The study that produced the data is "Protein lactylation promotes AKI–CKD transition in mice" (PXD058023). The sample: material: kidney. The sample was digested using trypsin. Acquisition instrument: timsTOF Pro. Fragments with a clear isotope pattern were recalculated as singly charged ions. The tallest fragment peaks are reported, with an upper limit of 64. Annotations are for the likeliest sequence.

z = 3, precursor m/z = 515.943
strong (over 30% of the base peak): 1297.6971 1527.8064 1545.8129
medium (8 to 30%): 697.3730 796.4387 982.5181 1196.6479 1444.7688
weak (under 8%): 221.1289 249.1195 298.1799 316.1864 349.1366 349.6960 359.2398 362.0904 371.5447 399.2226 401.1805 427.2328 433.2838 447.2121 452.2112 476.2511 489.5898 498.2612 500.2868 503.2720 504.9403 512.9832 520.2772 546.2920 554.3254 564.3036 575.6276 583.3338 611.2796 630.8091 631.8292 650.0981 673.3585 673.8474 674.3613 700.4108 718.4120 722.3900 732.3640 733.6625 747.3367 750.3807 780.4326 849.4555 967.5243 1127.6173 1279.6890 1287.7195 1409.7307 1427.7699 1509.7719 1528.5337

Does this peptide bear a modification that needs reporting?
Yes. Present: hydroxyisobutyrylation on K4.

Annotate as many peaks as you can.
[(359.2398, "y3+"), (583.3338, "y5+"), (697.3730, "y6+"), (796.4387, "y7+"), (982.5181, "y8+"), (1196.6479, "y9+"), (1297.6971, "y10+"), (1444.7688, "y11+"), (249.1195, "b2+"), (564.3036, "b4+"), (750.3807, "b5+"), (849.4555, "b6+"), (1279.6890, "y10-H2O+"), (546.2920, "b4-H2O+"), (732.3640, "b5-H2O+"), (221.1289, "a2+"), (722.3900, "a5+"), (1545.8129, "prec+"), (316.1864, "int TK[+86.0368]"), (500.2868, "int K[+86.0368]WV")]

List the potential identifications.
TFTK[+86.0368]WVNSHLAR (prob. 90%)